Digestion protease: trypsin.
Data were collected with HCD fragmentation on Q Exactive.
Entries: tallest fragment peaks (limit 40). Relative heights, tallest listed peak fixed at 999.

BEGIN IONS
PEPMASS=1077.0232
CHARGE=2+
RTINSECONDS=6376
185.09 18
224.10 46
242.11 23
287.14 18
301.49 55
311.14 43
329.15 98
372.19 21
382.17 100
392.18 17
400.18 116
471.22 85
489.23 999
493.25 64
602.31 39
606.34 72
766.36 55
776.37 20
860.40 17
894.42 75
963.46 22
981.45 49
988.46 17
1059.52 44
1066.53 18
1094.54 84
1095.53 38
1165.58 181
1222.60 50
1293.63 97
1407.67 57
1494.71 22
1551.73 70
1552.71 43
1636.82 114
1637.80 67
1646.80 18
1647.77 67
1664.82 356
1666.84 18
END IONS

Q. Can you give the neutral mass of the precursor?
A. It comes to 2152.032 Da, via (m/z − 1.00728) × 2.

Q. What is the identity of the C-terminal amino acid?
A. That is alanine (A).

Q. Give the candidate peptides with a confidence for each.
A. GAVHQLC(cam)QSLAGANSGLPSGSAA 0.99

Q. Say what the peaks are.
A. 185.09 -> internal PS; 224.10 -> internal PSG-H2O; 242.11 -> internal PSG; 287.14 -> y4-H2O+; 329.15 -> internal PSGS; 372.19 -> internal NSGL; 392.18 -> y5+; 400.18 -> internal PSGSA; 471.22 -> y6-H2O+; 489.23 -> y6+; 493.25 -> b5+; 602.31 -> y7+; 606.34 -> b6+; 766.36 -> b7+; 776.37 -> b16++; 860.40 -> y10+; 894.42 -> b8+; 963.46 -> y20++; 981.45 -> b9+; 988.46 -> y12+; 1059.52 -> y13+; 1094.54 -> b10+; 1165.58 -> b11+; 1222.60 -> b12+; 1293.63 -> b13+; 1407.67 -> b14+; 1494.71 -> b15+; 1551.73 -> b16+; 1636.82 -> a17+; 1646.80 -> b17-H2O+; 1647.77 -> b17-NH3+; 1664.82 -> b17+

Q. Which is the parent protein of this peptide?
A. Dihydropteridine reductase (QDPR, A0A8V0Y9C4, Gallus gallus), residues 149 to 171.

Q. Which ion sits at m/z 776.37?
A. That peak, m/z 776.37, is b16++: the first 16 residues (GAVHQLCQSLAGANSG), charge 2+.